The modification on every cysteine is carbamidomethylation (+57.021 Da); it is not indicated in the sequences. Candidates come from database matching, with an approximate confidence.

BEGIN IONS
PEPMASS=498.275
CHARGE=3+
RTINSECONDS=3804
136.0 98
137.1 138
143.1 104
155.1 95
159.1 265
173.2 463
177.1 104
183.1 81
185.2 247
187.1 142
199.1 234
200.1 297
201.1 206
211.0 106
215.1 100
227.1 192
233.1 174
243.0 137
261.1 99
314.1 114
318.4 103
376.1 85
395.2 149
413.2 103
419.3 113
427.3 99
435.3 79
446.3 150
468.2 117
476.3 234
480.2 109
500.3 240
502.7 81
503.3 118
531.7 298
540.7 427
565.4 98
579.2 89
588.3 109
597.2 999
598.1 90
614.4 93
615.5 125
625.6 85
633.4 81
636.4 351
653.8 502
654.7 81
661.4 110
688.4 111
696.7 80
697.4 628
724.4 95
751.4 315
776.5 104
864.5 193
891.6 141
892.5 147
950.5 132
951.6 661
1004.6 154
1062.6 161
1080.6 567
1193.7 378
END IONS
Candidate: VSILESLDK[Label:13C(6)15N(2)]WER[Label:13C(6)15N(4)] - 99%
Calculated monoisotopic mass: 1491.8052 Da | Protein: cAMP-dependent protein kinase type I-alpha regulatory subunit (PRKAR1A, P10644) | Residues: 253-264 | Neutral mass: 1491.803 Da | Order not shown by the fragments: none
Matched peaks:
| m/z | ion |
|---|---|
| 185.2 | y1 +R[Label:13C(6)15N(4)] |
| 314.1 | y2 +E |
| 500.3 | y3 +W |
| 636.4 | y4 +K[Label:13C(6)15N(2)] |
| 751.4 | y5 +D |
| 864.5 | y6 +L |
| 951.6 | y7 +S |
| 476.3 | y7++ |
| 1080.6 | y8 +E |
| 540.7 | y8++ |
| 1193.7 | y9 +L |
| 597.2 | y9++ |
| 653.8 | y10++ +I |
| 697.4 | y11++ +S |
| 187.1 | b2 +VS |
| 413.2 | b4 +IL |
| 159.1 | immonium W |

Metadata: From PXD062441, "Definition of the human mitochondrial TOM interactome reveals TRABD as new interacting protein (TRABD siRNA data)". Organism of origin: Homo sapiens. Experimental condition: strain: HEK293 Flp-In T-REx; material: whole cell lysate; medium: SILAC DMEM high glucose with 10% dialyzed FBS; time: 72 h after siRNA transfection; silac mix: TRABD siRNA versus non-targeting siRNA. Digestion was done with trypsin. Precursors were fragmented using HCD; instrument: Orbitrap Ascend. Low-resolution MS/MS; allow 0.5 m/z on fragment masses.